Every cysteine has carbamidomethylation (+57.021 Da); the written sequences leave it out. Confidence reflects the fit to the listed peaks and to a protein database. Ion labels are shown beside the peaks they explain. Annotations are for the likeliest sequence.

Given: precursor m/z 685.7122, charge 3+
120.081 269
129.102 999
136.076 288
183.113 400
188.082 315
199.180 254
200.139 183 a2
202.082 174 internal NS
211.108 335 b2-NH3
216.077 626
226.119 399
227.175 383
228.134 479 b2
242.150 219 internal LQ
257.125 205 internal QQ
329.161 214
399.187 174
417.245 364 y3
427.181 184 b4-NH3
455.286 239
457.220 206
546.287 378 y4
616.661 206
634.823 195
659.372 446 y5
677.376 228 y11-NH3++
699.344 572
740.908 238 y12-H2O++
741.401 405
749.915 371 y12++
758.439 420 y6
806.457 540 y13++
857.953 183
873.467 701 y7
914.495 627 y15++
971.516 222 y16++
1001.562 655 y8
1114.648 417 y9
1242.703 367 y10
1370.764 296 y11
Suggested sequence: LNSELQQQLKDVLEERI
Assignment confidence: 0.99
Modifications: none
Precursor mass error: +6.8 ppm
Explained intensity: 56%
Bond coverage: 13 of 16
Protein match: RalBP1-associated Eps domain-containing protein 1 (REPS1, Q96D71)
Residues: 765-781
Species: Homo sapiens
Precursor neutral mass: 2054.115 Da

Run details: Species of origin: Homo sapiens. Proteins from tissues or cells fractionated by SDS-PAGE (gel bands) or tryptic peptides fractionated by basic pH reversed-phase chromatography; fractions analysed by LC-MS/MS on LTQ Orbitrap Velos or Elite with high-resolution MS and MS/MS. Fragment ions were generated by HCD.